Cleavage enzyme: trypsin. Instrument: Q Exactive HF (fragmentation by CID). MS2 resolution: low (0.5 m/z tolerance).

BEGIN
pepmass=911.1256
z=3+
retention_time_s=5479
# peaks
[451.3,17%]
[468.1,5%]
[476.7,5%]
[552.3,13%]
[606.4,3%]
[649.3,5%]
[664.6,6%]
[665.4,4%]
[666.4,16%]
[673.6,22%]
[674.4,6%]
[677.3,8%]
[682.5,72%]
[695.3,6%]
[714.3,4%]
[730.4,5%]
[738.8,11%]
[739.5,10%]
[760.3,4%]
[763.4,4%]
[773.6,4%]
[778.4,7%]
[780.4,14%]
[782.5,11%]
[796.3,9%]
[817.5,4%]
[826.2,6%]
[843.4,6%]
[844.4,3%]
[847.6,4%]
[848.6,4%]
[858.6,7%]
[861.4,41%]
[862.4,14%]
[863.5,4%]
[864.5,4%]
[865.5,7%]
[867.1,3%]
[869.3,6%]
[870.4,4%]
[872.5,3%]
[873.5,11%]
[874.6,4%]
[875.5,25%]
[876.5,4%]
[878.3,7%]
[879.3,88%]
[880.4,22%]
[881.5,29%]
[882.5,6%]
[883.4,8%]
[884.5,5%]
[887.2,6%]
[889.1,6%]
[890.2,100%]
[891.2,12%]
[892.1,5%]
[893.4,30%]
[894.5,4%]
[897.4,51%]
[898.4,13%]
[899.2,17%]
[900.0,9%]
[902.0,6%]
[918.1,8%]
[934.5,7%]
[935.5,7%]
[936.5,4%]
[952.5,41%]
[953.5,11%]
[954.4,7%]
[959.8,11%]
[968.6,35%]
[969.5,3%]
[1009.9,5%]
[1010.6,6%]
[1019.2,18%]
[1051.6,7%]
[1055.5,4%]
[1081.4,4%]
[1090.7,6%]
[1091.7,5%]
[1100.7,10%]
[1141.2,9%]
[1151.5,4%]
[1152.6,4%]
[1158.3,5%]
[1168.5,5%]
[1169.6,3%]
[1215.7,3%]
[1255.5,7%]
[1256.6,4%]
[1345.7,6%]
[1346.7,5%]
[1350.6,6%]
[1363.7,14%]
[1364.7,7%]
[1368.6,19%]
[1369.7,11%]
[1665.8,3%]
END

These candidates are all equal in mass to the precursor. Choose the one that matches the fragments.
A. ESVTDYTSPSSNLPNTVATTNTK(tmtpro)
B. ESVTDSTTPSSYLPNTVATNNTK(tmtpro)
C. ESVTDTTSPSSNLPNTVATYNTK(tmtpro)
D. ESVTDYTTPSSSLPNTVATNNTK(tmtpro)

Option D, ESVTDYTTPSSSLPNTVATNNTK(tmtpro). Series b and y, matched ions: 12 for A, 17 for B, 7 for C and 27 for D.

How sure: 99%
Peak annotations: 890.2 [b17++]; 879.3 [b8-H2O]; 682.5 [y10++]; 897.4 [b8]; 952.5 [y6]; 968.6 [y16++]; 881.5 [y5]; 880.4 [b8-H2O isotope]; 1368.6 [b13]; 1019.2 [y17++]; 451.3 [y1]; 666.4 [y3]; 780.4 [y4]; 1363.7 [y10]; 552.3 [y2]; 898.4 [b8 isotope]; 953.5 [y6 isotope]; 1369.7 [b13 isotope]; 782.5 [y12++]; 738.8 [y11++]; 1100.7 [y18++]; 1141.2 [b22++]; 796.3 [b7]; 677.3 [b6-H2O]; 918.1 [y15++]; 934.5 [y6-H2O]; 1364.7 [y10 isotope]; 1255.5 [b12]; 1051.6 [y7]; 778.4 [b7-H2O]; 1350.6 [b13-H2O]; 882.5 [y5 isotope]; 695.3 [b6]; 826.2 [y13++]; 649.3 [y3-NH3]; 476.7 [y6++]; 1158.3 [y19++]; 1168.5 [b11]; 864.5 [y5-NH3]; 1152.6 [y8]; 763.4 [y4-NH3]; 1256.6 [b12 isotope]; 1169.6 [b11 isotope]